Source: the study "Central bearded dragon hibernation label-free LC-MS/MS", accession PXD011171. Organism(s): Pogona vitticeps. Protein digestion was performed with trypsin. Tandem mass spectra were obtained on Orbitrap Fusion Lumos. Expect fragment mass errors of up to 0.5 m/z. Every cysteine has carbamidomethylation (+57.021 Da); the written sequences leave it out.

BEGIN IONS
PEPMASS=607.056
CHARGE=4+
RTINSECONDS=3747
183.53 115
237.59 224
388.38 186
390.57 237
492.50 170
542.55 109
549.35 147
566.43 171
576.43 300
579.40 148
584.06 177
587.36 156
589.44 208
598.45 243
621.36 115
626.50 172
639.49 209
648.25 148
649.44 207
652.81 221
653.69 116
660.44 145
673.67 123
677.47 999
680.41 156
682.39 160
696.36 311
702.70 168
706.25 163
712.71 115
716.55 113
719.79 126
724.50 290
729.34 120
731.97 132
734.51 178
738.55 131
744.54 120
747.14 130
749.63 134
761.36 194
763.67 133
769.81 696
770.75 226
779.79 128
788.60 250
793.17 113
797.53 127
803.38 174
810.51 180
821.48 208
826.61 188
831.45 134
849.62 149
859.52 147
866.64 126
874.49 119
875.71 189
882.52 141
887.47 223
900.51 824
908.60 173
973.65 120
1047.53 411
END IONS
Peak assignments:
| m/z | ion |
|---|---|
| 576.43 | y5 |
| 803.38 | y7 +NL |
| 900.51 | y8 +P |
| 1047.53 | y9 +F |
| 696.36 | y12^2 +SEK |
| 769.81 | y13^2 +F |
| 826.61 | y14^2 +L |
| 549.35 | b5 |
| 677.47 | b6 +Q |
| 887.47 | b8 +PL |
| 763.67 | b13^2 |
| 882.52 | y8-18 |
Leading candidate: DRYGGQPLFSEKFPNLWSGAR (confident)
Intensity explained: 35% | Protein match: Heterogeneous nuclear ribonucleoprotein U-like protein 2 isoform X1 (HNRNPUL2, A0ABM5F445) | Protein positions: 281-301 | Order not fixed by the main ion series: D1-G5, S10-K12, N15-L16, W17-R21